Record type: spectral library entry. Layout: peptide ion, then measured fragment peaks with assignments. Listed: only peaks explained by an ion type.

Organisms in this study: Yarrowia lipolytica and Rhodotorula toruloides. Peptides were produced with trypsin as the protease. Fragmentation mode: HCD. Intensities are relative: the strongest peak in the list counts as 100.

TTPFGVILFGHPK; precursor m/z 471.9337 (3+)
<peaks>
	110.07  7.8% <Imm-H>
	120.08  24.2% <Imm-F>
	129.10  4.7% <y1-H2O>
	130.09  64.7% <y1-NH3>
	157.10  30.8% <int(GV)>
	175.11  74.0% <a2>
	203.10  47.5% <b2>
	217.13  42.7% <int(PF-CO)>
	226.16  5.0% <y2-H2O>
	244.17  43.6% <y2>
	245.13  28.1% <int(PF)>
	270.18  2.9% <int(GVI)>
	293.16  12.5% <y5^2+>
	302.15  31.4% <int(PFG)>
	342.16  15.9% <int(FGH)>
	349.70  7.8% <y6^2+>
	381.22  6.1% <y3>
	401.22  51.2% <int(PFGV)>
	404.57  18.2% <y11^3+>
	438.25  36.9% <y4>
	455.24  10.4% <int(LFGH)>
	484.29  5.8% <y9^2+>
	514.30  37.6% <int(PFGVI)>
	557.83  9.4% <y10^2+>
	585.31  99.1% <y5>
	603.32  6.5% <b6>
	606.35  100.0% <y11^2+>
	627.39  13.5% <int(PFGVIL)>
	656.87  4.2% <y12^2+>
	698.40  71.1% <y6>
	716.40  3.6% <b7>
	811.48  48.7% <y7>
	910.55  6.4% <y8>
	967.57  55.4% <y9>
	1114.64  25.8% <y10>
</peaks>
Probability: 99%

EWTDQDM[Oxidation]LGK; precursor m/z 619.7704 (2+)
<peaks>
	129.10  53.8% <y1-H2O>
	130.09  20.9% <y1-NH3>
	147.11  69.4% <y1>
	159.09  11.2% <Imm-W>
	204.13  44.7% <y2>
	288.13  22.7% <a2>
	298.12  40.4% <b2-H2O>
	316.13  14.1% <b2>
	317.22  24.0% <y3>
	462.21  9.2% <y8^2+>
	464.25  13.3% <y4>
	579.28  20.6% <y5>
	690.31  21.9% <y6-NH3>
	707.34  38.9% <y6>
	805.32  16.7% <y7-NH3>
	822.36  49.7% <y7>
	859.41  27.3% <y8-CH4SO>
	923.41  100.0% <y8>
</peaks>
Probability: 99%